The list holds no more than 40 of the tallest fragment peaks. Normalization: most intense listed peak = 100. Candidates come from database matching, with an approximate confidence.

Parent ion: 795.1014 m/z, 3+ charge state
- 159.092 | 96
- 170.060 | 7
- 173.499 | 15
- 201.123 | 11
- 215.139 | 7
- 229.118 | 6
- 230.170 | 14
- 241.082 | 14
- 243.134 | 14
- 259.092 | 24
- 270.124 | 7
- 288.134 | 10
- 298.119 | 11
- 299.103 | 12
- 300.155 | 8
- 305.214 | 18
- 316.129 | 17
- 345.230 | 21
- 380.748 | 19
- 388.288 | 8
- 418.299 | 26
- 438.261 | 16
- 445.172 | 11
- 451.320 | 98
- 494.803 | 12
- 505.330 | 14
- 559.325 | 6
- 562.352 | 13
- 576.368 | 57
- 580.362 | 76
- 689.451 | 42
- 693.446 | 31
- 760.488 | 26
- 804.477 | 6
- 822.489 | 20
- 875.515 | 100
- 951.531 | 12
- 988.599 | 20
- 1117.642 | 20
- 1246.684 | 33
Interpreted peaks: 875.52 b6+ | 451.32 y1+ | 159.09 immonium W | 580.36 y2+ | 576.37 b3+ | 689.45 b4+ | 1246.68 b9+ | 693.45 y3+ | 760.49 b5+ | 418.30 b1+ | 259.09 internal-EE | 988.60 b7+ | 1117.64 b8+ | 822.49 y4+ | 305.21 cleaved tag | 316.13 internal-EW | 241.08 internal-EE-H2O | 243.13 internal-LE | 505.33 b2+ | 562.35 y2-H2O+ | 951.53 y5+ | 445.17 internal-EEW | 298.12 internal-EW-H2O | 201.12 internal-DL-CO | 288.13 internal-EW-CO | 300.16 internal-LAD | 215.14 internal-LE-CO | 804.48 y4-H2O+ | 229.12 internal-DL
Best match: [TMTpro]-LSALADLEEWEELEK[TMTpro] [firm, 99%]
PTMs: a TMTpro tag on the N-terminus and a TMTpro tag on K15; Monoisotopic mass: 2382.2816 Da; Share of listed intensity explained: 86%; From protein: Vacuolar protein sorting-associated protein 16 homolog (Vps16, A6HQ90); Protein positions: 731-745; Protein's organism: Rattus norvegicus; Observed mass: 2382.282 Da

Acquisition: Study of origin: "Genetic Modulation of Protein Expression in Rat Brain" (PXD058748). Sample source (organism): Rattus norvegicus. Recorded for this sample: material: whole brain. Protease for the digest: trypsin. Data were collected with HCD fragmentation on Orbitrap Fusion.